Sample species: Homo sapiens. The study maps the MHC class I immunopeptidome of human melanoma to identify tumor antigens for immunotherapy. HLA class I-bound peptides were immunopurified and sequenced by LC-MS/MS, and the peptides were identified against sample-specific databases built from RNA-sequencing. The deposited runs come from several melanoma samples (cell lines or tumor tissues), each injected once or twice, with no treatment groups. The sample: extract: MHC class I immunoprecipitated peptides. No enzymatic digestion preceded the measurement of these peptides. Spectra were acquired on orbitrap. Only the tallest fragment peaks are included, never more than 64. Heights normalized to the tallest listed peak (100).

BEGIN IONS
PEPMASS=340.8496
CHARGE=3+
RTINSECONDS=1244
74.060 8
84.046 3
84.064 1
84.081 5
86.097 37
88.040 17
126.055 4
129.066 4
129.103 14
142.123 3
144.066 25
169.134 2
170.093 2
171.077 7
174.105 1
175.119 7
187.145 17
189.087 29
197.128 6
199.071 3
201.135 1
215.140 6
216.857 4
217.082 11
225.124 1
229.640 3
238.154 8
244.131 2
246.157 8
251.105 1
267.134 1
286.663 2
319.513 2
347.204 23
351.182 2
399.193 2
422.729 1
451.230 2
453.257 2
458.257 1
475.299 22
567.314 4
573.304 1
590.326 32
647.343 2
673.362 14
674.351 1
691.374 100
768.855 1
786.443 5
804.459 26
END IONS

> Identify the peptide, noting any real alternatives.
DTITDKTAR (prob. 99%)

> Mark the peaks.
74.060  T immonium
84.081  K-17 immonium
86.097  L/I immonium
88.040  a1
174.105  y3^2+
175.119  y1
187.145  int(TI-28)
189.087  a2
197.128  int(TI-18)
199.071  b2-18
215.140  int(TI)
217.082  b2
229.640  y4-17^2+
238.154  y4^2+
244.131  int(DK)
246.157  y2
286.663  y5-18^2+
347.204  y3
453.257  y8^2+
475.299  y4
573.304  y5-17
590.326  y5
673.362  y6-18
674.351  y6-17
691.374  y6
786.443  y7-18
804.459  y7

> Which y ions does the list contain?
y1, y2, y3, y4, y5, y6, y7 and y8.

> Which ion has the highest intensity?
Peak m/z 691.374 -> y6: the last 6 residues (TDKTAR), charge 1+.